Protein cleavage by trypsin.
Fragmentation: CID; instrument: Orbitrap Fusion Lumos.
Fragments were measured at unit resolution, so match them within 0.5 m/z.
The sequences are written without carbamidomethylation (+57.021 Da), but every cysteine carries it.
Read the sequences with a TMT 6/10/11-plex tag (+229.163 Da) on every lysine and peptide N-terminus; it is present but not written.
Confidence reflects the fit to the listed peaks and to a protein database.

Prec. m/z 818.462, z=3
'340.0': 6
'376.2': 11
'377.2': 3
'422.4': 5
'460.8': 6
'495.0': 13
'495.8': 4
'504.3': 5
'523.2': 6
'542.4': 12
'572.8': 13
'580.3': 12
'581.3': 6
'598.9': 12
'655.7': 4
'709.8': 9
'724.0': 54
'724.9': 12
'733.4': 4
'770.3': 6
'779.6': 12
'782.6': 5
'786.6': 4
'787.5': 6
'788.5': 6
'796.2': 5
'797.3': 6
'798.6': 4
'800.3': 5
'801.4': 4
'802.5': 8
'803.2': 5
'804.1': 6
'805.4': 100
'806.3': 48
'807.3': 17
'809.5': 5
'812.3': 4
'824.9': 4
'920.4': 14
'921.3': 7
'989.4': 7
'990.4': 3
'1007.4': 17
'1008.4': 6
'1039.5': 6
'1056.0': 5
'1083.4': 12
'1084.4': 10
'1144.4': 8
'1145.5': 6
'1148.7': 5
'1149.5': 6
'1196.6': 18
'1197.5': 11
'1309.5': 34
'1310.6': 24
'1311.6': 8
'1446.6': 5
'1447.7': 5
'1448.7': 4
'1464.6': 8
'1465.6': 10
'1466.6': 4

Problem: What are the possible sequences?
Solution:
1) LSYLDVYLIHW[+15.9949]PQGFK (fairly confident, 90%)

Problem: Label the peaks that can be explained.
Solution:
y1	376.2
y1 iso1	377.2
y6^2	504.3
y2	523.2
b7^2	542.4
y7^2	572.8
y3	580.3
b8^2	598.9
b10^2	724.0
y5	805.4
y5 iso1	806.3
b11^2	824.9
b6	920.4
b6 iso1	921.3
y6-18	989.4
y6	1007.4
y6 iso1	1008.4
b15^2	1039.5
y15^2	1056.0
b7	1083.4
b7 iso1	1084.4
y7	1144.4
y7 iso1	1145.5
b8	1196.6
b8 iso1	1197.5
b9	1309.5
b9 iso1	1310.6
b10	1446.6
b10 iso1	1447.7

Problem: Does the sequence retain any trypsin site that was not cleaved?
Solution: Missed sites: 0.

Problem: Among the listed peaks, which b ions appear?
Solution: b6, b7, b8, b9, b10, b11 and b15.

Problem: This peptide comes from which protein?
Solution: Aldo-keto reductase family 1 member B10 (AKR1B10, O60218), residues 102 to 117 (other genes whose proteins hold it: 1).